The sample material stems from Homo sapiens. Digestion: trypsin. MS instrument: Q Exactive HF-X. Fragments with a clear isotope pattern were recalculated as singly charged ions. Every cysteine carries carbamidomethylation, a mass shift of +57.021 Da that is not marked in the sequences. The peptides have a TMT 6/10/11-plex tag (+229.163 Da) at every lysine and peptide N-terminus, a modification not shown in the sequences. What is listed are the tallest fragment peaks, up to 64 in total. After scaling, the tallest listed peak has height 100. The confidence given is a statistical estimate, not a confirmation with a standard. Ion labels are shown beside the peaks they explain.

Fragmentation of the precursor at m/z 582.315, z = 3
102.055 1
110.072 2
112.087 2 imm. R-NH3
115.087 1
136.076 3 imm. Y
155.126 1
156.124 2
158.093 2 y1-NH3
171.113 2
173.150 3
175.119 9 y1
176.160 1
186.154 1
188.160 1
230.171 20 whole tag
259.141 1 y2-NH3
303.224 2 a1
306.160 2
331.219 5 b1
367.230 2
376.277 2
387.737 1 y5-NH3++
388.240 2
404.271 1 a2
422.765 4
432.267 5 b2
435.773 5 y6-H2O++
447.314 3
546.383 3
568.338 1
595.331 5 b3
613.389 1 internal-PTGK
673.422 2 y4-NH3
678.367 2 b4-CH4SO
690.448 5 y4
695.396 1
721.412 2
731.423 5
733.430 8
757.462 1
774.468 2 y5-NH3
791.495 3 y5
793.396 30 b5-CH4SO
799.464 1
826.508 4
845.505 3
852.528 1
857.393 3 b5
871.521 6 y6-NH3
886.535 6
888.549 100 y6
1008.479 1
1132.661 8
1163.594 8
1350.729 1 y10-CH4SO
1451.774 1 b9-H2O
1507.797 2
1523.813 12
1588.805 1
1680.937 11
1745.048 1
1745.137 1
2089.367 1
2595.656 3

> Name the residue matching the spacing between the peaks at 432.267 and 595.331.
Observed difference: 163.064. Matching residue: tyrosine (Y). Residue mass: 163.063.

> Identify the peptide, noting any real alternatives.
1. TTYM[Oxidation]DPTGKTR (near certain)

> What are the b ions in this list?
b1, b2, b3 and b5.

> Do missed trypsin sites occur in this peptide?
Uncut after K9; total 1.

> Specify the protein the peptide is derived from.
ADP-sugar pyrophosphatase (NUDT5, Q9UKK9), residues 34 to 44.